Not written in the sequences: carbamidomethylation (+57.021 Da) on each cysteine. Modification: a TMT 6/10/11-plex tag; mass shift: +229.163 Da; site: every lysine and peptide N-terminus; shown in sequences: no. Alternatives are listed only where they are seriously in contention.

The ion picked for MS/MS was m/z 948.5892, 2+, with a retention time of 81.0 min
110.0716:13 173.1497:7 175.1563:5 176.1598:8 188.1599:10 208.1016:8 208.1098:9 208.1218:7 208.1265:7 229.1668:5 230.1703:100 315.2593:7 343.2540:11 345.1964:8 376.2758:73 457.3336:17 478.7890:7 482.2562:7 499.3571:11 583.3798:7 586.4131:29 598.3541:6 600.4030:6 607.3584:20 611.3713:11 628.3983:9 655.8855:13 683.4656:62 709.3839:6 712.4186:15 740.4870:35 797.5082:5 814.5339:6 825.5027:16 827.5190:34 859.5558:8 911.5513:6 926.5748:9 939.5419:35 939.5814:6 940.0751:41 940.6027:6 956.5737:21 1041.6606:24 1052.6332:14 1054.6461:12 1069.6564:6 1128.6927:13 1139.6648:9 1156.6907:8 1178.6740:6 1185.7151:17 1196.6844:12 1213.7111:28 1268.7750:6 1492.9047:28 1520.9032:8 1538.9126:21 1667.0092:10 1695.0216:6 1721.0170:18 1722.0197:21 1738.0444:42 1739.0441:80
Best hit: LRETLNISGPPLK
Posterior probability: 99%
Mods: only the fixed ones; Chemical formula: C80[13C]8H152N20[15N]2O23; Calculated monoisotopic mass: 1895.1610 Da; Mass error: +1.5 ppm; Share of listed intensity explained: 68%; Bond coverage: 10 of 12; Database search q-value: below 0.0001; From protein: Cytosol aminopeptidase (LAP3, P28838); Residues: 67-79
Annotated peaks:
376.2758: y1
586.4131: y3
683.4656: y4
740.4870: y5
827.5190: y6
940.6027: y7
1054.6461: y8
1268.7750: y10
343.2540: b1
499.3571: b2
628.3983: b3
956.5737: b6
478.7890: b6^2
1069.6564: b7
1156.6907: b8
1213.7111: b9
607.3584: b9^2
655.8855: b10^2
1520.9032: b12
611.3713: b3-NH3
712.4186: b4-NH3
825.5027: b5-NH3
939.5419: b6-NH3
1052.6332: b7-NH3
1139.6648: b8-NH3
1196.6844: b9-NH3
598.3541: b9-H2O^2
315.2593: a1
600.4030: a3
1041.6606: a7
1128.6927: a8
1185.7151: a9
1492.9047: a12
939.5814: parent-H2O^2
940.0751: parent-NH3^2
230.1703: cleaved tag

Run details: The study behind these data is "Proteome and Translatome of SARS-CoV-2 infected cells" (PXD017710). Biological source: Homo sapiens. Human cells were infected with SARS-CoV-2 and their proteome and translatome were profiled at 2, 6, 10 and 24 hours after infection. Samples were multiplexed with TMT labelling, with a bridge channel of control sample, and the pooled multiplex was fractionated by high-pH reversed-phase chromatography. Proteins were digested with trypsin. Instrument and fragmentation method: Q Exactive HF, HCD.